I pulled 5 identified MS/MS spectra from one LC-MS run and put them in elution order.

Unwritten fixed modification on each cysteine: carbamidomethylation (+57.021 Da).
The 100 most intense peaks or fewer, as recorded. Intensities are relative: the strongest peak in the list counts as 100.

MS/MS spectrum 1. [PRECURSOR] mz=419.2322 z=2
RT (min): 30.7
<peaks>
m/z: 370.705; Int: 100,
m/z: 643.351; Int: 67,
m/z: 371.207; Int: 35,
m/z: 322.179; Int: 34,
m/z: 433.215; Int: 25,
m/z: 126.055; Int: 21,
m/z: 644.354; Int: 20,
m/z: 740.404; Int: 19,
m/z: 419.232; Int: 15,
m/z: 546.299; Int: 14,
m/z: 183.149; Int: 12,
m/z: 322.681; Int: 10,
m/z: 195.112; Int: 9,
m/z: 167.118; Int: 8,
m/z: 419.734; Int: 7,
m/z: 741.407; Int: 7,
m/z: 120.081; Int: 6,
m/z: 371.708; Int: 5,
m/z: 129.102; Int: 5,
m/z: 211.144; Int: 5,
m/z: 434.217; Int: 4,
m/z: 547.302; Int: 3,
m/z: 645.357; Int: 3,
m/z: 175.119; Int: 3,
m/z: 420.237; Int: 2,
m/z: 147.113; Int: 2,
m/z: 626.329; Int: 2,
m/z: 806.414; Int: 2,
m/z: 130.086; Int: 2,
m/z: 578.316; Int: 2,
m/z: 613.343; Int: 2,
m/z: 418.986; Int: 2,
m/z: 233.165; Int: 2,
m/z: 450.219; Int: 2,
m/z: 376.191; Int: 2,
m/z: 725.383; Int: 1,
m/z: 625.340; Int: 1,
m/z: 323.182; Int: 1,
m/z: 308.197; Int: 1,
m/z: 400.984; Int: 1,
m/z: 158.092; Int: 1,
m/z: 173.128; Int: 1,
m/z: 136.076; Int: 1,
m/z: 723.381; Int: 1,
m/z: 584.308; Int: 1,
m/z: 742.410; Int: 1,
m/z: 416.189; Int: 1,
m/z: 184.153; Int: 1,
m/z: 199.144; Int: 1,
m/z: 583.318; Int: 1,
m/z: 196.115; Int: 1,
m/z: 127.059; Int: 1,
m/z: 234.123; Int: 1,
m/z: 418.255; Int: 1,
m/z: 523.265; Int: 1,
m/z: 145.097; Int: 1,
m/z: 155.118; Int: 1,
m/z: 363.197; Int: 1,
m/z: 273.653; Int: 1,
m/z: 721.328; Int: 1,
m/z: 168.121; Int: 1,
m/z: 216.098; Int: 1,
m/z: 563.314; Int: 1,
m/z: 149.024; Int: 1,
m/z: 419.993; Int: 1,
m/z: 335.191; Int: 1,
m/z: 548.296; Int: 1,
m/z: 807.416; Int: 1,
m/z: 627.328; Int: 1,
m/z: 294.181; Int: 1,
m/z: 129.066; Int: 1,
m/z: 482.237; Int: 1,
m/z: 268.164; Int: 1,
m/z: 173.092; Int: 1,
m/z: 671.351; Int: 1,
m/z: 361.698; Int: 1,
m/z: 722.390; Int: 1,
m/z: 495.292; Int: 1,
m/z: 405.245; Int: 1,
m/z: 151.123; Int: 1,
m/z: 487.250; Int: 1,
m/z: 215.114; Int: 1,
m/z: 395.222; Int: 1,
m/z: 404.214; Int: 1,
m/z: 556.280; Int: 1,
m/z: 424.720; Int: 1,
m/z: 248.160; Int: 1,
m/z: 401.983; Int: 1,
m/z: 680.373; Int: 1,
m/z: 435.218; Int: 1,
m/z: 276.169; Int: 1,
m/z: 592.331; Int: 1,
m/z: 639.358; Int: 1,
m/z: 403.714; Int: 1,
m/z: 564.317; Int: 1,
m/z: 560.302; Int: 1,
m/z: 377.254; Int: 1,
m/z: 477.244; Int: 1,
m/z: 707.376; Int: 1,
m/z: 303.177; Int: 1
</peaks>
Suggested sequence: PPPIGGSGR - very high, 99%
Monoisotopic mass: 836.4505 Da | Taxon: Dicentrarchus labrax
Marked peaks: 158.09: y1-NH3, 167.12: a2, 168.12: a2 13C, 175.12: y1, 183.15: internal PI-CO, 184.15: internal PI-CO 13C, 195.11: b2, 196.12: b2 13C, 211.14: internal PI, 215.11: y2-NH3, 268.16: internal PIG, 273.65: y6 2+, 308.20: internal PPI, 322.18: y7 2+, 322.68: y7 2+ 13C, 323.18: y7 2+ 13C2, 361.70: y8-H2O 2+, 370.71: y8 2+, 371.21: y8 2+ 13C, 371.71: y8 2+ 13C2, 376.19: y4, 377.25: a4, 405.25: b4, 416.19: y5-NH3, 419.23: precursor 2+, 419.73: precursor 2+ 13C, 420.24: precursor 2+ 13C2, 433.22: y5, 434.22: y5 13C, 435.22: y5 13C2, 546.30: y6, 547.30: y6 13C, 625.34: y7-H2O, 626.33: y7-NH3, 627.33: y7-NH3 13C, 643.35: y7, 644.35: y7 13C, 645.36: y7 13C2, 722.39: y8-H2O, 723.38: y8-NH3, 740.40: y8, 741.41: y8 13C, 742.41: y8 13C2

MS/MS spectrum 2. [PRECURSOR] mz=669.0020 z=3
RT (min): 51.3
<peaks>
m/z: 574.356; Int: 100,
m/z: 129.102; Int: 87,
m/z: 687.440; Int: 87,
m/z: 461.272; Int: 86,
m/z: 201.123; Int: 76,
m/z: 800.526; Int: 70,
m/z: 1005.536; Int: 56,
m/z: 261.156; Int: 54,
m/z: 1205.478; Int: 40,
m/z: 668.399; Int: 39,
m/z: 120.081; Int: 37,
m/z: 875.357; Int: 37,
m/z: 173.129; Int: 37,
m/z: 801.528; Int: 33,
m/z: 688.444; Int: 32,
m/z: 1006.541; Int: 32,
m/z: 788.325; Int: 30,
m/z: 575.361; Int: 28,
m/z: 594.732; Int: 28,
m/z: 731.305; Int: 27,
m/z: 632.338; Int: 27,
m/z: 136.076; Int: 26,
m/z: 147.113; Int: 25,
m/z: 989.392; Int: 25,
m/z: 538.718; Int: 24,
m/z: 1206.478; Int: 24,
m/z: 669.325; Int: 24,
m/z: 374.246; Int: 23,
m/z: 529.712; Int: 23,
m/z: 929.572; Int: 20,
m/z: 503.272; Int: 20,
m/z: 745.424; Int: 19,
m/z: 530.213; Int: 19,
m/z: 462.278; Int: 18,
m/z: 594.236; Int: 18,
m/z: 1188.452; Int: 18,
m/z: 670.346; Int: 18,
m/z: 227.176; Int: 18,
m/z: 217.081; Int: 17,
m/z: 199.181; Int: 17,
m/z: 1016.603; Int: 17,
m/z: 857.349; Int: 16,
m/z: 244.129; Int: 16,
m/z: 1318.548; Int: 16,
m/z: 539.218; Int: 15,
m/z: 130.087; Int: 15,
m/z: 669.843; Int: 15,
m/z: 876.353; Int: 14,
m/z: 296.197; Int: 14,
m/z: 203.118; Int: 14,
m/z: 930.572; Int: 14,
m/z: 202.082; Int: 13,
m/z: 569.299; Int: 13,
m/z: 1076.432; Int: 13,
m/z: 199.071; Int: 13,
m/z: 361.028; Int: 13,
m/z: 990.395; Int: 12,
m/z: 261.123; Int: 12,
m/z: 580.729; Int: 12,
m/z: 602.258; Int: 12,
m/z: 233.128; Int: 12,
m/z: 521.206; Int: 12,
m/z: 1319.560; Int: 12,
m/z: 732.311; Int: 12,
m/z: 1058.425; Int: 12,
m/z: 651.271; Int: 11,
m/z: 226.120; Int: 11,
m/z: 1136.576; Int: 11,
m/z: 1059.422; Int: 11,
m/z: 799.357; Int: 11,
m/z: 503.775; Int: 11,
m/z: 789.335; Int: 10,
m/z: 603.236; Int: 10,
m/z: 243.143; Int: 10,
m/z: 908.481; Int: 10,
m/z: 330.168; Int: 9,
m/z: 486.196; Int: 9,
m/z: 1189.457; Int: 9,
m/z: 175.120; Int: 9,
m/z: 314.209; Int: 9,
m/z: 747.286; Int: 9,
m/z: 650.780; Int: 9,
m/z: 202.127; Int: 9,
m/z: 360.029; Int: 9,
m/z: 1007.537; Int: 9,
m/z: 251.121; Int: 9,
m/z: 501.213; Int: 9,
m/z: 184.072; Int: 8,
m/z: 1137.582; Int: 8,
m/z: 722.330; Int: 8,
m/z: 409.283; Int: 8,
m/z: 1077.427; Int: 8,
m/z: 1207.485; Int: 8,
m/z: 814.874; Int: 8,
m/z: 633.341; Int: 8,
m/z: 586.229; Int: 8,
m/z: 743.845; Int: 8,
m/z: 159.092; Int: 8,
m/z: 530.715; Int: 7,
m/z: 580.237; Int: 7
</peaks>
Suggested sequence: KPCDTEGSNSELLLSLNK - very high, 99%
Monoisotopic mass: 2003.9834 Da | Taxon: Dicentrarchus labrax
Marked peaks: 129.10: y1-H2O, 130.09: y1-NH3, 147.11: y1, 173.13: internal LS-CO, 184.07: internal SN-H2O, 199.07: internal DT-H2O, 199.18: internal LL-CO, 201.12: internal LS, 202.08: internal SN, 202.13: internal LS 13C, 217.08: internal DT, 227.18: internal LL, 243.14: y2-H2O, 244.13: y2-NH3, 261.16: y2, 296.20: internal LLS-H2O, 314.21: internal LLS, 330.17: internal SEL, 374.25: y3, 461.27: y4, 462.28: y4 13C, 486.20: b9-H2O 2+, 501.21: b4, 529.71: b10-H2O 2+, 530.21: b10-H2O 2+ 13C, 530.72: b10-H2O 2+ 13C2, 538.72: b10 2+, 539.22: b10 2+ 13C, 574.36: y5, 575.36: y5 13C, 594.24: b11-H2O 2+, 594.73: b11-NH3 2+, 602.26: b5, 603.24: b11 2+, 650.78: b12-H2O 2+, 651.27: b12-NH3 2+, 687.44: y6, 688.44: y6 13C, 731.31: b6, 732.31: b6 13C, 788.33: b7, 789.34: b7 13C, 800.53: y7, 801.53: y7 13C, 857.35: b8-H2O, 875.36: b8, 876.35: b8 13C, 929.57: y8, 930.57: y8 13C, 989.39: b9, 990.40: b9 13C, 1016.60: y9, 1058.43: b10-H2O, 1059.42: b10-H2O 13C, 1076.43: b10, 1077.43: b10 13C, 1188.45: b11-NH3, 1189.46: b11-NH3 13C, 1205.48: b11, 1206.48: b11 13C, 1207.49: b11 13C2, 1318.55: b12, 1319.56: b12 13C

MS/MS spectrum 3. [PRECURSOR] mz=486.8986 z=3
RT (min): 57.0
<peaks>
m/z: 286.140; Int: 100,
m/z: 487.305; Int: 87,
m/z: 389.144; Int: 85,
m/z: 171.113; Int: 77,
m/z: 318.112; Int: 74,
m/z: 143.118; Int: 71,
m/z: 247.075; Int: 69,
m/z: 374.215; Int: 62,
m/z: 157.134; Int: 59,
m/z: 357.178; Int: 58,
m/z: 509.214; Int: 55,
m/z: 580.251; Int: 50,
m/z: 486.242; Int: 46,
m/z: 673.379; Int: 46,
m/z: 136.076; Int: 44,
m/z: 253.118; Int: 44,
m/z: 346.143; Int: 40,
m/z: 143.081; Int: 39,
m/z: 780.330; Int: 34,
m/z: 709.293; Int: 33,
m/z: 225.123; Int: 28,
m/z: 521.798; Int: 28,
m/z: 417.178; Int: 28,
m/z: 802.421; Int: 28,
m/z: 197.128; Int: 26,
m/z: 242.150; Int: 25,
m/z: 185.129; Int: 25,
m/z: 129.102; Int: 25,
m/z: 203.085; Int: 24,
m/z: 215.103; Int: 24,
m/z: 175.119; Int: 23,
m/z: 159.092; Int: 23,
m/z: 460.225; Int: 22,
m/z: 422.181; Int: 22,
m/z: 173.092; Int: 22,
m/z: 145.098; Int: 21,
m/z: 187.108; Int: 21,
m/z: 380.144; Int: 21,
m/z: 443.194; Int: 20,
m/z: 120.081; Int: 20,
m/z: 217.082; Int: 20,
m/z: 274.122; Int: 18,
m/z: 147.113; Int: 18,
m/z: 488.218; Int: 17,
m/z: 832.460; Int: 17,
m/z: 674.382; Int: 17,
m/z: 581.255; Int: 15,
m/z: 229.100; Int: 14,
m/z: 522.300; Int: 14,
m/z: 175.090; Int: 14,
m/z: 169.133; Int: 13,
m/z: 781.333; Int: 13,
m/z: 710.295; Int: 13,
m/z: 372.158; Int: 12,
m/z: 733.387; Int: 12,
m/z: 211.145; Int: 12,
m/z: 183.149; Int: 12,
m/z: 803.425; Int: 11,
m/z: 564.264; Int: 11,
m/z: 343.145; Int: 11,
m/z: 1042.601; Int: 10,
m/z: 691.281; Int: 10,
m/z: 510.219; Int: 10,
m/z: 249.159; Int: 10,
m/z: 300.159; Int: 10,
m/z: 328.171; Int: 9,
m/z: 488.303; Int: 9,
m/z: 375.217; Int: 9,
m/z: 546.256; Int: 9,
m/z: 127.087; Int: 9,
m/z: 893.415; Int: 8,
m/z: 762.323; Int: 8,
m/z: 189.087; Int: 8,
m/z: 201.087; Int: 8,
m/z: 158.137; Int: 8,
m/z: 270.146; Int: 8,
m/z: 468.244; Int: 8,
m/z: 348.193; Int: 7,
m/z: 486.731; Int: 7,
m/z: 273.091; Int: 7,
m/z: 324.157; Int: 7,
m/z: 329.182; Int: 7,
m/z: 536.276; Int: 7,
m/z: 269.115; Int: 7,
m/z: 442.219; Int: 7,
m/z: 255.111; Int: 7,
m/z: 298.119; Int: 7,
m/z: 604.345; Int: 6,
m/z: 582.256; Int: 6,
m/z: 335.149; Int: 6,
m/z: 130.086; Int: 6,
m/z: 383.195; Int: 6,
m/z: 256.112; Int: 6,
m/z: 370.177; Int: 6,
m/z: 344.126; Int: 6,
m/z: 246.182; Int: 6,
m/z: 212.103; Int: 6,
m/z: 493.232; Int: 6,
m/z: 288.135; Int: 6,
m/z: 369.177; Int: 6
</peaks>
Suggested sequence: ALSEYLAEASSCR via the M+2 peak - very high, 99%
Monoisotopic mass: 1455.6664 Da
Marked peaks: 136.08: immonium Y, 157.13: a2, 158.14: a2 13C, 175.12: y1, 185.13: b2, 255.11: y4 2+, 335.15: y2, 346.14: y6-H2O 2+, 348.19: internal YLA, 380.14: internal SEY, 383.20: b4-H2O, 422.18: y3, 493.23: internal LSEY, 509.21: y4, 510.22: y4 13C, 546.26: b5-H2O, 564.26: b5, 580.25: y5, 581.26: y5 13C, 582.26: y5 13C2, 691.28: y6-H2O, 709.29: y6, 710.30: y6 13C, 762.32: y7-H2O, 780.33: y7, 781.33: y7 13C, 893.42: y8

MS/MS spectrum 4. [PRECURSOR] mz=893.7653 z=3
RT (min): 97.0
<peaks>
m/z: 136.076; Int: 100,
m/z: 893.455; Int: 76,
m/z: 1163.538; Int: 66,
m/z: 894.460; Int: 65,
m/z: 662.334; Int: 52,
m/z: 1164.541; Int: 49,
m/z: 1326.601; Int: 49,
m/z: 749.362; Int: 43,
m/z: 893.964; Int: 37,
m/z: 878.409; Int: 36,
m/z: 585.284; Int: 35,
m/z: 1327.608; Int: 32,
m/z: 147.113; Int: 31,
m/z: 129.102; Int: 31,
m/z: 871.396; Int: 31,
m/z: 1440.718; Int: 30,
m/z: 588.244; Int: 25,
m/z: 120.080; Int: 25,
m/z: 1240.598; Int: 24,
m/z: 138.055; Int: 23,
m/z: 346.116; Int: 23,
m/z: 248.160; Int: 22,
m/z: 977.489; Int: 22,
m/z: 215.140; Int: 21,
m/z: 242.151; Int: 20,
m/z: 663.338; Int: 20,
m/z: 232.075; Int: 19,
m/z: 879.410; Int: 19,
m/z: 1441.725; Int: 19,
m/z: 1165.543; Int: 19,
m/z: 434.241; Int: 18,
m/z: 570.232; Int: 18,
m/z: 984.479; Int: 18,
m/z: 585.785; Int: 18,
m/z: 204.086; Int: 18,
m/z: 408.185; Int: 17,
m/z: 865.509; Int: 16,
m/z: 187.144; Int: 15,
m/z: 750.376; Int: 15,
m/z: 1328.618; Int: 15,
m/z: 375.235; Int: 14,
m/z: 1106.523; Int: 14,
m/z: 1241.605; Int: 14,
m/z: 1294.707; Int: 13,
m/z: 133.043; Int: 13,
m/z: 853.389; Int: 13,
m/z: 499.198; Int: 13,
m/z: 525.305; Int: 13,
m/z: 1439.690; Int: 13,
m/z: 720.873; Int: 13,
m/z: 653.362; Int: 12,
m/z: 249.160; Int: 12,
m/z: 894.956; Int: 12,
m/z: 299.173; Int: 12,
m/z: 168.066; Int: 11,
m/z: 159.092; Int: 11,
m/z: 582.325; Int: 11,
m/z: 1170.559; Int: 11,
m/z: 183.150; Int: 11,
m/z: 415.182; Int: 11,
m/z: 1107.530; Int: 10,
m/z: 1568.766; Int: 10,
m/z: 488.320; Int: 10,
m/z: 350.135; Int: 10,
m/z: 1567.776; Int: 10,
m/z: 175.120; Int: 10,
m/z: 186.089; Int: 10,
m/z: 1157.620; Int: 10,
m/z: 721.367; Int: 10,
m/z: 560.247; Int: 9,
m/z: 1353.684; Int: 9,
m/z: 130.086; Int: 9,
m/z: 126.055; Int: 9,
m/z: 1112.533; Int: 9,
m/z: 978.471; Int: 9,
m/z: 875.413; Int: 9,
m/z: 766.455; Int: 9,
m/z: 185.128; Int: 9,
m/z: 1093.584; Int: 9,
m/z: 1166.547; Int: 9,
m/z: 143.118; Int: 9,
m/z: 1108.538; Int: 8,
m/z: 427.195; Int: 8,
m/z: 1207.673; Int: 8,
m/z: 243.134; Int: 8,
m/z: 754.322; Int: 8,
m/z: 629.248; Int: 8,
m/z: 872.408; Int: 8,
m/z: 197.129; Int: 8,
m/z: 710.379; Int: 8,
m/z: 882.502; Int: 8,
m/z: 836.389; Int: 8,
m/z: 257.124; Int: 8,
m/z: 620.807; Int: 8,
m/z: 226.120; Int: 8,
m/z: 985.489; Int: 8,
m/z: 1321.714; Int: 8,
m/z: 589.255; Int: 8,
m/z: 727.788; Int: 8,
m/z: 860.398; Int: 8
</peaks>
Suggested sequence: ELGCGAPSVLQGALYGEVESPMWTK - high, 90%
Monoisotopic mass: 2678.2720 Da
Marked peaks: 129.10: y1-H2O, 130.09: y1-NH3, 133.04: immonium C(cam), 136.08: immonium Y, 147.11: y1, 159.09: immonium W, 185.13: internal AL, 186.09: internal QG, 215.14: a2, 226.12: internal GAP, 242.15: internal LQ, 243.13: b2, 248.16: y2, 257.12: internal QGA, 299.17: internal LQG, 346.12: internal GCGA, 350.14: internal YGE, 415.18: internal PMW, 434.24: y3, 499.20: b5-H2O, 525.31: internal PSVLQ, 560.25: a6, 570.23: b6-H2O, 582.33: internal PSVLQG, 588.24: b6, 662.33: y5, 663.34: y5 13C, 749.36: y6, 754.32: b8-H2O, 853.39: b9-H2O, 860.40: y7-H2O, 871.40: b9, 878.41: y7, 879.41: y7 13C, 984.48: b10, 985.49: b10 13C, 1106.52: y9, 1107.53: y9 13C, 1108.54: y9 13C2, 1112.53: b11, 1163.54: y10, 1164.54: y10 13C, 1165.54: y10 13C2, 1166.55: y10 13C3, 1240.60: b13, 1241.61: b13 13C, 1326.60: y11, 1327.61: y11 13C, 1328.62: y11 13C2, 1353.68: b14, 1439.69: y12

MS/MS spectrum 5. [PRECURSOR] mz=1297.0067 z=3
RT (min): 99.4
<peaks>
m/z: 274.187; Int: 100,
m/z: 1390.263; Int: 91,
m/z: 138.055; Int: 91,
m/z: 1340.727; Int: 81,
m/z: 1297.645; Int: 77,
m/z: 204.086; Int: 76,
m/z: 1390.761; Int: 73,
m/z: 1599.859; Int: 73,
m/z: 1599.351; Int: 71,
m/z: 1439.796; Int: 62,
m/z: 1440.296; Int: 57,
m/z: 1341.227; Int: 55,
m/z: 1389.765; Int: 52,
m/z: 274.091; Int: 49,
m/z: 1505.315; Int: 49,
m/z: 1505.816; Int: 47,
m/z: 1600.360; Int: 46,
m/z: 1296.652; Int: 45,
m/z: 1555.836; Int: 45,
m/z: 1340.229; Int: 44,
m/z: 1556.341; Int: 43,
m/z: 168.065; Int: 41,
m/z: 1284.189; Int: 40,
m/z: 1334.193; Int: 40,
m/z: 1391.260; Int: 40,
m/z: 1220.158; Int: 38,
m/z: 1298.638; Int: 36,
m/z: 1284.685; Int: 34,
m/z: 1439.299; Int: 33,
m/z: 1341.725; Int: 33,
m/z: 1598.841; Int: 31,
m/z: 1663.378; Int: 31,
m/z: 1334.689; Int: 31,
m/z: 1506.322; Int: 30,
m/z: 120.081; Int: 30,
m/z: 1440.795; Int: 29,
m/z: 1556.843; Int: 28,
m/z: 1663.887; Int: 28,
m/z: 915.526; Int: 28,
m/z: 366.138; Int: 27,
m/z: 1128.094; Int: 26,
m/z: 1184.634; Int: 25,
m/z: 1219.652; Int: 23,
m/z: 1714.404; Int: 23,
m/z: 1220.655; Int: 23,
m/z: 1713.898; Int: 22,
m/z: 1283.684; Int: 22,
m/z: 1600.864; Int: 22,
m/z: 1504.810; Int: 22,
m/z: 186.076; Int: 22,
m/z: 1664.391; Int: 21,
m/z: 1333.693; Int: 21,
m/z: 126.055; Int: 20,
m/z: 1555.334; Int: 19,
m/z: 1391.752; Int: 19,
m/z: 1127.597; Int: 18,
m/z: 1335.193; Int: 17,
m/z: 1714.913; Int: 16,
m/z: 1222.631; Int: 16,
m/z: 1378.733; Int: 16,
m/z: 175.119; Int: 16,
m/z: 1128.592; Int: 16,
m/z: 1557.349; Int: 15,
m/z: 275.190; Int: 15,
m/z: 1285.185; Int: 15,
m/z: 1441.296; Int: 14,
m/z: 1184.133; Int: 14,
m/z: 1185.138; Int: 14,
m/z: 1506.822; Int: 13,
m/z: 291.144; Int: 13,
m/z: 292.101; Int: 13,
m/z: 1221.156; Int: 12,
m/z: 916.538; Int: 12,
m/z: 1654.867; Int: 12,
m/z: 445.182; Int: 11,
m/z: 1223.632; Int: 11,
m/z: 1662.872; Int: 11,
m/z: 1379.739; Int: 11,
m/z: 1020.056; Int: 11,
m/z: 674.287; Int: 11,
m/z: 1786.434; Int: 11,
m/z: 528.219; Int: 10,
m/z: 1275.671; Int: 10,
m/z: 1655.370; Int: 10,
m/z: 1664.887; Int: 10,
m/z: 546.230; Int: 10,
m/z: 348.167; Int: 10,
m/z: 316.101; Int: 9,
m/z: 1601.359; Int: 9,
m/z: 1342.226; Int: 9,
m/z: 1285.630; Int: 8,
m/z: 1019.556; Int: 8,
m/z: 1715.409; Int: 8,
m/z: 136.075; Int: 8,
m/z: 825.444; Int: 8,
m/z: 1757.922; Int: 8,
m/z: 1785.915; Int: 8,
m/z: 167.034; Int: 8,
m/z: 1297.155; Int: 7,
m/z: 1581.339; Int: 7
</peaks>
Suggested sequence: GGGFGSTQSTMVVLQALSEYLINRPPPGDLSLNVDVR via the M+1 peak - very high, 99%
Monoisotopic mass: 3886.9887 Da | Taxon: Dicentrarchus labrax
Marked peaks: 120.08: immonium F, 136.08: immonium Y, 175.12: y1, 274.19: y2, 275.19: y2 13C, 445.18: b6-H2O, 546.23: b7-H2O, 674.29: b8-H2O, 915.53: y8, 1019.56: y18 2+, 1020.06: y18 2+ 13C, 1127.60: y20 2+, 1128.09: y20 2+ 13C, 1128.59: y20 2+ 13C2, 1184.13: y21 2+, 1184.63: y11, 1219.65: y22 2+, 1220.16: y22 2+ 13C, 1220.66: y22 2+ 13C2, 1221.16: y22 2+ 13C3, 1283.68: y23 2+, 1284.19: y23 2+ 13C, 1284.69: y23 2+ 13C2, 1285.19: y23 2+ 13C3, 1340.23: y24 2+, 1340.73: y24 2+ 13C, 1341.23: y24 2+ 13C2, 1341.73: y24 2+ 13C3, 1378.73: y13, 1379.74: y13 13C, 1389.77: y25 2+, 1390.26: y25 2+ 13C, 1390.76: y25 2+ 13C2, 1391.26: y25 2+ 13C3, 1439.30: y26 2+, 1439.80: y26 2+ 13C, 1440.30: y26 2+ 13C2, 1440.80: y26 2+ 13C3, 1504.81: y27 2+, 1505.32: y27 2+ 13C, 1505.82: y27 2+ 13C2, 1506.32: y27 2+ 13C3, 1555.33: y28 2+, 1555.84: y28 2+ 13C, 1556.34: y28 2+ 13C2, 1556.84: y28 2+ 13C3, 1598.84: y29 2+, 1599.35: y29 2+ 13C, 1599.86: y29 2+ 13C2, 1600.36: y29 2+ 13C3, 1662.87: y30 2+, 1663.38: y30 2+ 13C, 1663.89: y30 2+ 13C2, 1664.39: y30 2+ 13C3

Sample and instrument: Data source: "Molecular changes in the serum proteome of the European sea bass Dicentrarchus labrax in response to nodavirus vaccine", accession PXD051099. Sample: Dicentrarchus labrax. Digested with trypsin. Spectra were acquired on Orbitrap Exploris 480.